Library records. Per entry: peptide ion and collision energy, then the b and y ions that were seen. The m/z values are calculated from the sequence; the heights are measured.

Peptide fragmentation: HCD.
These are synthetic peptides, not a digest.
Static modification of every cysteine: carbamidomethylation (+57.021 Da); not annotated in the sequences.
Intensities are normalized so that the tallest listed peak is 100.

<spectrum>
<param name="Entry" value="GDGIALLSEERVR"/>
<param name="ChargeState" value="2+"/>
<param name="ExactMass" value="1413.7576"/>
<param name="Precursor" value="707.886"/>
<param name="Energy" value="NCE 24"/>
<mz_values>175.12 430.29 527.28 559.33 621.86 640.37 775.41 888.49 985.48 1072.61 1141.58 1240.65</mz_values>
<intensity_values>4.9 5.6 2.1 4.2 100.0 1.3 2.0 1.3 1.9 1.4 1.6 5.8</intensity_values>
<assignment>"y1" "y3" "b6" "y4" "y11²⁺" "b7" "y6" "y7" "b10" "y9" "b11" "b12"</assignment>
</spectrum>

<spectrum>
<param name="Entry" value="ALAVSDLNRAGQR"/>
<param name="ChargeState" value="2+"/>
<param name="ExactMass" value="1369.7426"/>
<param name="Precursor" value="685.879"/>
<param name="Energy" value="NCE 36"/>
<mz_values>175.12 185.13 256.17 303.18 351.19 355.23 360.20 407.74 431.24 442.27 465.25 508.77 557.29 558.30 587.34 593.82 650.36 814.46 929.49 940.52 1011.56 1016.52 1068.58 1115.59 1186.63 1196.64</mz_values>
<intensity_values>35.8 66.8 74.1 2.6 3.7 4.6 8.3 100.0 16.5 1.3 5.9 4.8 3.0 9.5 1.1 18.0 10.8 4.6 2.8 5.7 2.6 8.0 3.6 1.4 3.0 11.8</intensity_values>
<assignment>"y1" "b2" "b3" "y2" "y6²⁺" "b4" "y3" "y7²⁺" "y4" "b5" "y8²⁺" "y9²⁺" "b6" "y10²⁺" "y5" "y11²⁺" "y12²⁺" "y7" "y8" "b9" "b10" "y9" "b11" "y10" "y11" "b12"</assignment>
</spectrum>

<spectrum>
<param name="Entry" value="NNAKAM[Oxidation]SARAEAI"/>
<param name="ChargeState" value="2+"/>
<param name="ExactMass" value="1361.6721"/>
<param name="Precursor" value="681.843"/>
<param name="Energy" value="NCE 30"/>
<mz_values>132.10 203.14 229.09 300.13 428.23 499.26 532.28 567.80 580.78 616.30 624.82 717.39 864.42 935.46 1063.56 1134.59</mz_values>
<intensity_values>4.9 10.8 78.9 67.5 7.3 22.4 31.7 34.6 40.6 51.8 19.2 30.3 33.0 100.0 30.7 15.3</intensity_values>
<assignment>"y1" "y2" "b2" "b3" "b4" "b5" "y10²⁺" "y11²⁺" "b11²⁺" "b12²⁺" "y12²⁺" "y7" "y8" "y9" "y10" "y11"</assignment>
</spectrum>

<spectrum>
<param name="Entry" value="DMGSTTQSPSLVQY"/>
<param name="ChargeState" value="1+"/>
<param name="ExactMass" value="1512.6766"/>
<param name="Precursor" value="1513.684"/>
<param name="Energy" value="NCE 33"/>
<mz_values>182.08 247.07 304.10 310.14 391.13 409.21 492.18 522.29 593.22 706.38 721.28 793.41 808.31 992.40 1105.48 1204.55</mz_values>
<intensity_values>1.2 9.2 11.2 32.0 16.3 18.7 7.2 4.1 13.5 100.0 15.5 21.0 37.7 4.1 6.1 2.6</intensity_values>
<assignment>"y1" "b2" "b3" "y2" "b4" "y3" "b5" "y4" "b6" "y6" "b7" "y7" "b8" "b10" "b11" "b12"</assignment>
</spectrum>

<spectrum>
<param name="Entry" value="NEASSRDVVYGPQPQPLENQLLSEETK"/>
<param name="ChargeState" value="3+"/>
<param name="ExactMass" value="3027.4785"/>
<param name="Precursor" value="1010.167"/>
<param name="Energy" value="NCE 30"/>
<mz_values>147.11 244.09 248.16 315.13 377.20 430.20 506.25 589.78 593.28 638.30 645.30 700.87 706.36 750.86 760.32 813.42 814.89 819.45 859.39 925.98 947.50 954.49 958.46 1036.02 1061.55 1105.53 1121.52 1178.54 1190.59 1303.67 1400.73 1403.66 1625.84 1628.77</mz_values>
<intensity_values>3.9 11.7 11.8 5.5 4.8 2.1 6.5 3.7 29.5 1.4 2.3 50.4 18.7 1.6 9.8 45.4 1.8 11.6 23.5 7.1 4.9 11.7 72.9 7.0 19.9 2.1 68.8 55.7 14.1 5.5 100.0 71.2 25.3 7.3</intensity_values>
<assignment>"y1" "b2" "y2" "b3" "y3" "b8²⁺" "y4" "b11²⁺" "y5" "b12²⁺" "b6" "y12²⁺" "y6" "b14²⁺" "b7" "y14²⁺" "b15²⁺" "y7" "b8" "y16²⁺" "y8" "y17²⁺" "b9" "y18²⁺" "y9" "b20²⁺" "b10" "b11" "y10" "y11" "y12" "b13" "y14" "b15"</assignment>
</spectrum>

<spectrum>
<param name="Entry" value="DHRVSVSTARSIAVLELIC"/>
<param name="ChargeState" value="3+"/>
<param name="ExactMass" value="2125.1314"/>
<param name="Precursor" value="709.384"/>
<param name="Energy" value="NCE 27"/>
<mz_values>179.05 292.13 405.22 534.26 647.34 655.35 690.87 740.40 796.95 861.47 918.01 974.55</mz_values>
<intensity_values>77.0 26.5 2.9 1.3 1.0 11.2 5.4 28.1 22.2 96.1 100.0 60.8</intensity_values>
<assignment>"y1" "y2" "y3" "y4" "y5" "b12²⁺" "b13²⁺" "b14²⁺" "b15²⁺" "b16²⁺" "b17²⁺" "b18²⁺"</assignment>
</spectrum>

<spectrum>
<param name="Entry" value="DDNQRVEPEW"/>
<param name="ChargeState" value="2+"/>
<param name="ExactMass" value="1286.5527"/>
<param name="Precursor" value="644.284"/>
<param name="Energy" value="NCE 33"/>
<mz_values>205.10 231.06 315.14 334.14 345.10 364.67 429.19 431.19 473.16 477.72 542.24 560.24 629.26 728.33 815.40 857.37 943.46 954.43 1057.51 1083.47</mz_values>
<intensity_values>45.2 5.7 2.0 7.1 2.6 0.8 3.1 54.0 1.9 2.4 1.6 0.6 19.3 13.0 4.6 100.0 2.5 2.7 2.2 43.2</intensity_values>
<assignment>"y1" "b2" "b5²⁺" "y2" "b3" "b6²⁺" "b7²⁺" "y3" "b4" "b8²⁺" "b9²⁺" "y4" "b5" "b6" "y6" "b7" "y7" "b8" "y8" "b9"</assignment>
</spectrum>

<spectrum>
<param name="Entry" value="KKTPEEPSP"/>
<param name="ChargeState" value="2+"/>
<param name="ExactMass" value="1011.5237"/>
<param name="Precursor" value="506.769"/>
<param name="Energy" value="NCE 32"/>
<mz_values>116.07 203.10 257.20 300.16 358.24 405.72 449.24 584.34 655.29 713.38 756.34 810.44 884.44 897.47</mz_values>
<intensity_values>100.0 14.1 7.3 25.3 12.9 13.7 19.7 6.2 7.2 22.1 4.8 3.9 2.3 37.0</intensity_values>
<assignment>"y1" "y2" "b2" "y3" "b3" "b7²⁺" "b8²⁺" "b5" "y6" "b6" "y7" "b7" "y8" "b8"</assignment>
</spectrum>

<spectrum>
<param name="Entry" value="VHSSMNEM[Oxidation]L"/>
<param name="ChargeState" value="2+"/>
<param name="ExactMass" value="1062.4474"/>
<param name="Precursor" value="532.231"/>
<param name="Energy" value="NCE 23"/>
<mz_values>132.10 237.13 279.14 324.17 328.64 393.17 408.18 411.20 466.68 522.22 542.24 653.26 656.28 785.32 827.33 932.36</mz_values>
<intensity_values>17.1 20.0 36.5 4.2 2.4 30.1 7.3 2.9 100.0 4.9 14.9 1.5 33.0 75.8 4.3 47.4</intensity_values>
<assignment>"y1" "b2" "y2" "b3" "b6²⁺" "b7²⁺" "y3" "b4" "b8²⁺" "y4" "b5" "y5" "b6" "b7" "y7" "b8"</assignment>
</spectrum>

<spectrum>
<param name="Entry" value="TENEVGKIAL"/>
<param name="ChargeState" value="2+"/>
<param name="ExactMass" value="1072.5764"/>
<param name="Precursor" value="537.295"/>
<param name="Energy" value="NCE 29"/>
<mz_values>132.10 203.14 231.10 316.22 345.14 365.23 379.69 436.23 444.32 471.75 474.18 486.77 501.34 573.25 600.41 630.27 729.45 758.37 843.49 871.45 942.49 972.54</mz_values>
<intensity_values>36.5 40.6 100.0 6.3 20.5 0.5 2.4 4.5 8.8 5.9 36.5 1.7 86.8 16.5 59.6 4.9 20.2 14.4 83.5 33.0 17.2 2.3</intensity_values>
<assignment>"y1" "y2" "b2" "y3" "b3" "y7²⁺" "b7²⁺" "b8²⁺" "y4" "b9²⁺" "b4" "y9²⁺" "y5" "b5" "y6" "b6" "y7" "b7" "y8" "b8" "b9" "y9"</assignment>
</spectrum>

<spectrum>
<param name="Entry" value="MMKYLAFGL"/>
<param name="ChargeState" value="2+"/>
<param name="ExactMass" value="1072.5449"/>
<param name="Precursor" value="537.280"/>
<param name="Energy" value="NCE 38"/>
<mz_values>132.10 189.12 263.09 336.19 554.25 667.33 738.37 811.47</mz_values>
<intensity_values>100.0 95.0 9.1 15.0 26.0 9.3 25.3 16.0</intensity_values>
<assignment>"y1" "y2" "b2" "y3" "b4" "b5" "b6" "y7"</assignment>
</spectrum>